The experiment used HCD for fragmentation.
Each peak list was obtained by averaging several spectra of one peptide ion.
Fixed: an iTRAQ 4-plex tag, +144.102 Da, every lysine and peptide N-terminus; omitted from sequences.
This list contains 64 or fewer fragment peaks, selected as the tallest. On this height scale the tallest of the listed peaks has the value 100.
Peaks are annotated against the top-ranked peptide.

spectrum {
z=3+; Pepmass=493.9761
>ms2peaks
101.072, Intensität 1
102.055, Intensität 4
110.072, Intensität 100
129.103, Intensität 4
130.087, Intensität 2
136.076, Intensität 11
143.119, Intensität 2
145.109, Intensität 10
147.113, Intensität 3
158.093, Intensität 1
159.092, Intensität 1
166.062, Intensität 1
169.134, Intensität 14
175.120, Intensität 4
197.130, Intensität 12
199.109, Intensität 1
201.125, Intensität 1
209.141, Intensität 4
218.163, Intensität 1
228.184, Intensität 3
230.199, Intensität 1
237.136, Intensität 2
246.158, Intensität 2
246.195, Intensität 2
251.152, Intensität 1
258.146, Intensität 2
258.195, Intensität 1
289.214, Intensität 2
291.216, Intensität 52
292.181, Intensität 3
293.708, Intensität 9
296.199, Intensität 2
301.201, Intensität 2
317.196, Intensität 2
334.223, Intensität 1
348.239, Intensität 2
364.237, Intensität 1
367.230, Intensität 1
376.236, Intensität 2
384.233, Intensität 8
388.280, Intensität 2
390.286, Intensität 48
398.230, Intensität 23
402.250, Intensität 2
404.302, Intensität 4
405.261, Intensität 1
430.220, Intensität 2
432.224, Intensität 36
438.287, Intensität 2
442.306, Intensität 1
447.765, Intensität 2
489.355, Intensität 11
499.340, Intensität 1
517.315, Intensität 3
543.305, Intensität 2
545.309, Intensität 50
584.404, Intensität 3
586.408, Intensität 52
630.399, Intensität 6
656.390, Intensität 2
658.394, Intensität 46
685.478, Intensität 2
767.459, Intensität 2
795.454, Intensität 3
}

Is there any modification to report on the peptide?
No.

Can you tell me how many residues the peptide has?
The peptide is 11 residues long.

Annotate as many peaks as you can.
- imm H, 110.072
- y4, 586.408
- y1, 291.216
- b4, 545.309
- y2, 390.286
- b5, 658.394
- b3, 432.224
- b6++, 398.230
- internal VP-CO, 169.134
- internal VP, 197.130
- y3, 489.355
- whole tag, 145.109
- y4++, 293.708
- a5, 630.399
- internal HV-CO, 209.141
- a4, 517.315
- b6, 795.454
- y5, 685.478
- internal HV, 237.136
- b1, 246.158
- a6, 767.459
- internal VPV, 296.199
- b2, 317.196
- b7++, 447.765
- internal LH, 251.152
- a1, 218.163
- internal LLH, 364.237

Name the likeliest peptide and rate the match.
TADLLHVPVVK (firm)

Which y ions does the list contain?
y1, y2, y3, y4 and y5.